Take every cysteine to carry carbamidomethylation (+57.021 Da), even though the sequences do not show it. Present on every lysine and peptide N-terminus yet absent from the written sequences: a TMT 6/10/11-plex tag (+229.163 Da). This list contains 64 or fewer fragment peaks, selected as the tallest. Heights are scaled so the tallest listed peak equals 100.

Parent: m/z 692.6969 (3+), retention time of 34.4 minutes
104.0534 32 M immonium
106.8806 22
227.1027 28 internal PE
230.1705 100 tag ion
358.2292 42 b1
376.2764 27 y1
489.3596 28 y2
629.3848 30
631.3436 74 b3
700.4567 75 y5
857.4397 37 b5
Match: QLCPEMETASPGGIK
Confidence: 0.90
Precursor error: -5.2 ppm; Matched intensity: 90%; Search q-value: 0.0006; Protein: Medium-chain acyl-CoA ligase ACSF2, mitochondrial (acsf2, Q0P4F7); Position in protein: 186-200; Taxon: Danio rerio; Measured neutral mass: 2075.069 Da; Residues whose order the peaks leave open: L2-C3, P4-E5, M6-S10, P11-G13

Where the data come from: The sample was taken from Danio rerio. Conditions of this sample: material: liver; time: 21 days exposure. The peptides come from proteins digested with trypsin. The data come from Q Exactive.